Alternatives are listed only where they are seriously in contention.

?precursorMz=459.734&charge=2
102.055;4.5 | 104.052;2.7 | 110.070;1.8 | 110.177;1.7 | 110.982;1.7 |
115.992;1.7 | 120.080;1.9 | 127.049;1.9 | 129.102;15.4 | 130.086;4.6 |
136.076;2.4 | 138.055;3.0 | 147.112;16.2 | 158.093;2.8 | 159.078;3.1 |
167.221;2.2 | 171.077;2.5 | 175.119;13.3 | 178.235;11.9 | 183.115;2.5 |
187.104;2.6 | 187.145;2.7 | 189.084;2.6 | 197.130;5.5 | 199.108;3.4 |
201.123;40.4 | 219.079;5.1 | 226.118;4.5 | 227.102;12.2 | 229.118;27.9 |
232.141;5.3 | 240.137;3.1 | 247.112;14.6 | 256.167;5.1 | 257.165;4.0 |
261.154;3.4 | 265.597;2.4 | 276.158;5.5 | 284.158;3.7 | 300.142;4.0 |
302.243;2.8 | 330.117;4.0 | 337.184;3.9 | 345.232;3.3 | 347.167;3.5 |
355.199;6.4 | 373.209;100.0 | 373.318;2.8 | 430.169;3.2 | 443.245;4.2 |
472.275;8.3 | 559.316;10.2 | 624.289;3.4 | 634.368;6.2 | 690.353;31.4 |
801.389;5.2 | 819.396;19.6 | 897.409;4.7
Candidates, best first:
- VEMSVPEK (confidence 99%)
Modified residues: none | Elemental formula: C39H67N9O14S | Theoretical neutral mass: 917.4528 Da | Explained intensity: 68% | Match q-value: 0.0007 | Protein: Uncharacterized protein (I4F81_002980, A0ACC3BSI7) | Protein positions: 91-98
Fragment annotation:
m/z 102.06: immonium E
m/z 104.05: immonium M
m/z 129.10: y1-18
m/z 130.09: y1-17
m/z 147.11: y1
m/z 197.13: internal VP
m/z 199.11: internal PE-28
m/z 201.12: a2
m/z 219.08: internal MS
m/z 227.10: internal PE
m/z 229.12: b2
m/z 276.16: y2
m/z 355.20: y3-18
m/z 373.21: y3
m/z 472.28: y4
m/z 559.32: y5
m/z 690.35: y6
m/z 801.39: y7-18
m/z 819.40: y7

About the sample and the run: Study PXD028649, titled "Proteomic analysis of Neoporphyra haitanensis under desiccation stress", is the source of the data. Origin (species): Pyropia haitanensis. Sample conditions: material: thalli; treatment: desiccation to 5% relative water content. Digestion protease: trypsin. MS/MS on Orbitrap Fusion Lumos, fragmentation by HCD.